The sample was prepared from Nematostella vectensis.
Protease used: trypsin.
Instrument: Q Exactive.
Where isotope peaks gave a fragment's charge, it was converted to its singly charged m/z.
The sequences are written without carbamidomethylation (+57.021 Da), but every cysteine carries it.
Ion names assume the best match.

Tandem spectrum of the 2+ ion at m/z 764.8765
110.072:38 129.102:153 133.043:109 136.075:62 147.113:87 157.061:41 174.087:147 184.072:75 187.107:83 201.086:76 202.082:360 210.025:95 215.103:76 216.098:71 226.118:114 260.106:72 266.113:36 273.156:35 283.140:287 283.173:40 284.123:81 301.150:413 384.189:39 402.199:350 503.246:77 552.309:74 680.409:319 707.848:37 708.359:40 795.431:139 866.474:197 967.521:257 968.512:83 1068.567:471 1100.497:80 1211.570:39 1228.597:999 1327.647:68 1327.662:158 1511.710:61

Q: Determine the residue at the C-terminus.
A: K, that is, lysine.

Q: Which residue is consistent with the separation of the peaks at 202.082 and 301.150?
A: A difference of 99.068 is observed; it matches valine (V), residue mass 99.068.

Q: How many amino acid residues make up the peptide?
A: A total of 13 residues.

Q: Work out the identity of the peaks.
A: [(147.113, "y1"), (680.409, "y5"), (795.431, "y6"), (866.474, "y7"), (967.521, "y8"), (1068.567, "y9"), (1228.597, "y10"), (1327.662, "y11"), (707.848, "y12^2+"), (202.082, "b2"), (301.150, "b3"), (129.102, "y1-H2O"), (1211.570, "y10-NH3"), (184.072, "b2-H2O"), (283.140, "b3-H2O"), (284.123, "b3-NH3"), (174.087, "a2"), (273.156, "a3"), (187.107, "internal SV"), (260.106, "internal VC"), (133.043, "Imm-C(cam)"), (136.075, "Imm-Y")]

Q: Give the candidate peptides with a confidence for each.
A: NSVCTTADYTLRK
Assignment confidence: 99%
Competing matches: n/a

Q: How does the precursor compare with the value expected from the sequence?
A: Compared with the calculated m/z (764.8748), the error amounts to +2.2 ppm.

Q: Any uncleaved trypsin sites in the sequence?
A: Count: 1. Location: after R12.

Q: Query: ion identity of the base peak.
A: m/z 1228.597 is due to y10, that is, the last 10 residues (CTTADYTLRK), charge 1+.